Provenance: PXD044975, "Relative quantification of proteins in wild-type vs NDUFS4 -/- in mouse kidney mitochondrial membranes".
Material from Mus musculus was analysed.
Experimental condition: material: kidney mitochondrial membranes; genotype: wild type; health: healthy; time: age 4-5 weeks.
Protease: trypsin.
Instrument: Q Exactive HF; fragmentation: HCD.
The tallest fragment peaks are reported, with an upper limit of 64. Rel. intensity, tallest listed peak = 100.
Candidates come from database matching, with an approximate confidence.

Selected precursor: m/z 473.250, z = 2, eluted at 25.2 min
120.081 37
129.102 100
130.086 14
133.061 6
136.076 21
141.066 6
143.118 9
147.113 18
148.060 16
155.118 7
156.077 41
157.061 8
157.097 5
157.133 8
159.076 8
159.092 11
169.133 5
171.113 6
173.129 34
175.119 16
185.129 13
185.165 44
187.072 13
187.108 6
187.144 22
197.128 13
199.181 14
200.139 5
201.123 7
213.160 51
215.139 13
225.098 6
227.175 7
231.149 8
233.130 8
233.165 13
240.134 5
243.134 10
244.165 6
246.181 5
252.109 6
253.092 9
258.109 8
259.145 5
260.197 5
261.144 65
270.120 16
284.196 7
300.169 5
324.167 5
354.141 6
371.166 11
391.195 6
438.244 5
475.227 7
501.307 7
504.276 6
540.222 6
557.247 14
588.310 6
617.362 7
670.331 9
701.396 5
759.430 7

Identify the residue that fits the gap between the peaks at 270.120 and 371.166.
The residue mass of threonine (T) is 101.048, which matches the gap of 101.046.

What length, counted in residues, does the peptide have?
Length: 7 residues.

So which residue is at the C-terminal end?
Histidine, H.

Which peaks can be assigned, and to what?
{"y1 +H": 156.077, "y2 +N": 270.120, "y3 +T": 371.166, "y4 +W": 557.247, "y5 +I": 670.331, "y2-H2O": 252.109, "y2-NH3": 253.092, "y3-NH3": 354.141, "y4-NH3": 540.222, "b2-NH3": 259.145, "immonium F": 120.081, "immonium W": 159.092}

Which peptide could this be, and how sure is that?
KFIWTNH
Est. probability: 0.99
Other possibilities: none